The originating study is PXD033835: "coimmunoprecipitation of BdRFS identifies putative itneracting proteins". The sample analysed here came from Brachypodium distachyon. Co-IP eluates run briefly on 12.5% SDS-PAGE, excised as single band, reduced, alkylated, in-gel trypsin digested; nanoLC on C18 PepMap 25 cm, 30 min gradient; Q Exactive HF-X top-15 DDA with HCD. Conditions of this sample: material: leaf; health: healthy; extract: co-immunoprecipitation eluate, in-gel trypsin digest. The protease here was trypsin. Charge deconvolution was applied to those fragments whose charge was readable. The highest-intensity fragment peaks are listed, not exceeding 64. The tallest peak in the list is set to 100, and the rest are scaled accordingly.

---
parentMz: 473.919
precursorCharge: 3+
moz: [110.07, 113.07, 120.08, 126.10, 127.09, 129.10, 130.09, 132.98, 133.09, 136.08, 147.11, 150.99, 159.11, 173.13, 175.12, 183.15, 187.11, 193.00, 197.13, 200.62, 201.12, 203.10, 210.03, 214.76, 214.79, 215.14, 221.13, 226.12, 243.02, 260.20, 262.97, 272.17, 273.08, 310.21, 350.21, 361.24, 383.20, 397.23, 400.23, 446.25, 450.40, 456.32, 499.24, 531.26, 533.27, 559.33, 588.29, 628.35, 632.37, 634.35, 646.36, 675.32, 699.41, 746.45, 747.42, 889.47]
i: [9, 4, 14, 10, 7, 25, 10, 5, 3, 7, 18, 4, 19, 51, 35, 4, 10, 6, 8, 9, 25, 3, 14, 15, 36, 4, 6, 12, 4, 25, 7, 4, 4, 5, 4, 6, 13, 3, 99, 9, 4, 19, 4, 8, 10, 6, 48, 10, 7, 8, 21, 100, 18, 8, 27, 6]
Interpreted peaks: y1 at 175.12, y3 at 400.23, y3++ at 200.62, y5 at 588.29, y6 at 675.32, b4 at 446.25, b5 at 559.33, b6 at 646.36, y3-NH3 at 383.20, b6-H2O at 628.35, int(SV-CO) at 159.11, int(LS-CO) at 173.13, int(SV) at 187.11, int(LS) at 201.12, int(PQ) at 226.12
First choice: M(ox)KGLLSVSGMPQR, 0.99
Share of listed intensity explained: 54%
Backbone bonds with an ion: 7 of 12
Protein: CobW C-terminal domain-containing protein (LOC100836558, I1IDJ6)
Position in protein: 377-389
Neutral mass: 1418.735 Da
Residues the ladder does not order: M1-L4, G9-M10, P11-Q12